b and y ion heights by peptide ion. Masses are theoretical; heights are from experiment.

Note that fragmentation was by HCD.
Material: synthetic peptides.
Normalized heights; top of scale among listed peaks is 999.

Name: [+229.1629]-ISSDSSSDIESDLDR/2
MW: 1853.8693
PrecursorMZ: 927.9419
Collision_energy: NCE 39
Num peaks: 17
175.119 999 y1
290.146 100 y2
343.254 380 b1
403.230 789 y3
430.286 150 b2
517.318 50 b3
518.257 60 y4
605.289 290 y5
632.345 430 b4
719.377 100 b5
734.332 30 y6
806.409 60 b6
847.416 460 y7
893.441 70 b7
1008.468 420 b8
1223.539 170 y11
1512.630 50 y14

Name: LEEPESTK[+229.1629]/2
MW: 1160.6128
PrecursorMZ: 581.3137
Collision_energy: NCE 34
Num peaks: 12
243.134 569 b2
347.203 10 y4(2+)
372.177 130 b3
376.276 300 y1
395.729 999 y5(2+)
460.250 40 y6(2+)
477.323 240 y2
564.355 500 y3
598.272 10 b5
693.398 200 y4
790.451 699 y5
919.493 80 y6

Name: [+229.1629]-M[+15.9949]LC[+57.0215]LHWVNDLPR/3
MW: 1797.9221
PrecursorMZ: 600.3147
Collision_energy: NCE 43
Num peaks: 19
175.119 460 y1
272.172 420 y2
377.206 240 b1
385.256 999 y3
450.735 100 b5(2+)
490.290 180 b2
500.283 90 y4
518.770 60 y8(2+)
543.775 10 b6(2+)
593.309 10 b7(2+)
614.326 350 y5
650.320 350 b3
707.844 10 b9(2+)
713.394 569 y6
763.404 220 b4
899.473 480 y7
900.463 240 b5
1036.532 70 y8
1149.616 10 y9

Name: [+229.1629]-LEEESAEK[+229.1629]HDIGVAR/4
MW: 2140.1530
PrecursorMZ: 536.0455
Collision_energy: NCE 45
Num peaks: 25
175.119 999 y1
246.156 100 y2
343.254 514 b1
345.224 43 y3
384.212 57 y7(2+)
402.246 614 y4
442.256 14 y10(3+)
472.297 913 b2
504.608 29 b9(3+)
515.330 970 y5
542.951 43 b10(3+)
562.841 100 y8(2+)
601.339 899 b3
627.362 100 y9(2+)
630.357 514 y6
662.880 43 y10(2+)
687.879 314 b8(2+)
706.396 57 y11(2+)
730.382 642 b4
767.416 171 y7
817.414 400 b5
835.439 29 y13(2+)
870.464 57 b11(2+)
888.451 171 b6
1017.494 185 b7

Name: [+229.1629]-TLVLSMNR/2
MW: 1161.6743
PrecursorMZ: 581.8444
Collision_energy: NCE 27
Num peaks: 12
175.119 999 y1
331.218 629 b1
444.302 460 b2
507.234 190 y4
543.370 659 b3
620.318 440 y5
656.454 639 b4
719.387 300 y6
743.486 450 b5
832.471 509 y7
874.527 240 b6
988.570 360 b7

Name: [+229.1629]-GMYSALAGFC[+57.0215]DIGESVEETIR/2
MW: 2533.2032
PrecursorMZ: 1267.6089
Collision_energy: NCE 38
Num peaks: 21
175.119 519 y1
287.192 380 b1
288.203 120 y2
389.251 260 y3
418.232 799 b2
518.293 310 y4
581.295 549 b3
647.336 140 y5
668.328 709 b4
739.365 999 b5
746.404 130 y6
833.436 450 y7
852.449 869 b6
923.486 609 b7
980.507 350 b8
1019.500 250 y9
1127.576 230 b9
1132.584 829 y10
1247.611 110 y11
1402.633 270 b11
1611.732 170 y14

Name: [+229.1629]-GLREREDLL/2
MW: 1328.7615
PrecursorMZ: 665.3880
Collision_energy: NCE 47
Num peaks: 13
132.102 307 y1
245.186 154 y2
287.192 749 b1
343.213 115 b4(2+)
421.264 500 b5(2+)
485.785 557 b6(2+)
522.296 999 y8(2+)
543.299 768 b7(2+)
556.377 173 b3
599.841 115 b8(2+)
645.357 365 y5
685.419 384 b4
774.399 154 y6